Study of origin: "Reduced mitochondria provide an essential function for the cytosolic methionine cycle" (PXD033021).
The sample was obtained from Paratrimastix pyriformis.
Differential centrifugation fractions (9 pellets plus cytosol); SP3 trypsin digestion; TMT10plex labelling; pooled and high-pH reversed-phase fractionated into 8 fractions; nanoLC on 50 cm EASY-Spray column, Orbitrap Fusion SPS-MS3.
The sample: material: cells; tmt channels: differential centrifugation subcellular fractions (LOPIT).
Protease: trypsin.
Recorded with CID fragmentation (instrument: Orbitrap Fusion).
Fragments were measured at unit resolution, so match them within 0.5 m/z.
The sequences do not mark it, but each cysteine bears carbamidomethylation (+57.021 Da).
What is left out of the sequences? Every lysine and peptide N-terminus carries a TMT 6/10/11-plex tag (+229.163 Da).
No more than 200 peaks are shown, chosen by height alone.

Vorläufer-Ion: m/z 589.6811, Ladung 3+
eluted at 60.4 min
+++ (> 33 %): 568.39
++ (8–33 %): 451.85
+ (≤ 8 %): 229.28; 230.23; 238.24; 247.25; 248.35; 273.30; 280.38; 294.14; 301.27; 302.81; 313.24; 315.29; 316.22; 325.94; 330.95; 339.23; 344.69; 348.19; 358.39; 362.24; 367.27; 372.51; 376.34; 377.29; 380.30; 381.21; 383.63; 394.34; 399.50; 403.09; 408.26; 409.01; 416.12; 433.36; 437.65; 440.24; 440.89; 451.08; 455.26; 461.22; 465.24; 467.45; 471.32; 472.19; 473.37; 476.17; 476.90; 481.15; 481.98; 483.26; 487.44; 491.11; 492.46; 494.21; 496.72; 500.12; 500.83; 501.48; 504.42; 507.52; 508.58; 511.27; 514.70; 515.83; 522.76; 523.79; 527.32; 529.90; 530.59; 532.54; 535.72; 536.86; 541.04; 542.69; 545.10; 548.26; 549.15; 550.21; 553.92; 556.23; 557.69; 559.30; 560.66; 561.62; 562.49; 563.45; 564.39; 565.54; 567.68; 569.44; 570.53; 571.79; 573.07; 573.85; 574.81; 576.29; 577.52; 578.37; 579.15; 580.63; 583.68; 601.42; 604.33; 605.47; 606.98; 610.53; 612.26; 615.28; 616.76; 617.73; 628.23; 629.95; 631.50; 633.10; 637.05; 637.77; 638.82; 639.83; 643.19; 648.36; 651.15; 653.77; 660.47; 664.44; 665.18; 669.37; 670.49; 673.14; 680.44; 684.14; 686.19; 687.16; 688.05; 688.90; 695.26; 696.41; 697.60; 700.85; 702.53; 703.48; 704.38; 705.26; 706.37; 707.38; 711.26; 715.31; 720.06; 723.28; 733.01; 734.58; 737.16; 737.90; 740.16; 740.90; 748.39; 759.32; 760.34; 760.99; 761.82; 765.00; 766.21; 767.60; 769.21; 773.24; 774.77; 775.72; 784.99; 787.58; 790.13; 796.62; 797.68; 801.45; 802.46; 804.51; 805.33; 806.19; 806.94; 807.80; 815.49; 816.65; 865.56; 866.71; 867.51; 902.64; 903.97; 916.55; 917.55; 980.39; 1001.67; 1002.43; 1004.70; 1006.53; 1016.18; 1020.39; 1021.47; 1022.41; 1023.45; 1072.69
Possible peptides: {"KTVDVAM[+15.9949]GDK": 0.99}
Chemical formula: C68[13C]12H138N15[15N]3O23S
Monoisotopic mass: 1766.0217 Da
Precursor mass error: -0.1 ppm
Share of listed intensity explained: 23%
Bond coverage: 5 of 9
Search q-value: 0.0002
From protein: Ribosomal protein L28 (PAPYR_7201, A0ABQ8UG46)
Taxon: Paratrimastix pyriformis
Precursor neutral mass: 1766.021 Da
Stretches of unproven order: K1-D4, G8-D9
Annotated peaks: 376.34 y1, 377.29 y1 isotope, 451.85 b4++, 501.48 b5++, 536.86 b6++, 548.26 y3, 549.15 y3 isotope, 583.68 precursor-H2O+++, 610.53 b7++, 696.41 b9++, 766.21 y5, 865.56 y6, 866.71 y6 isotope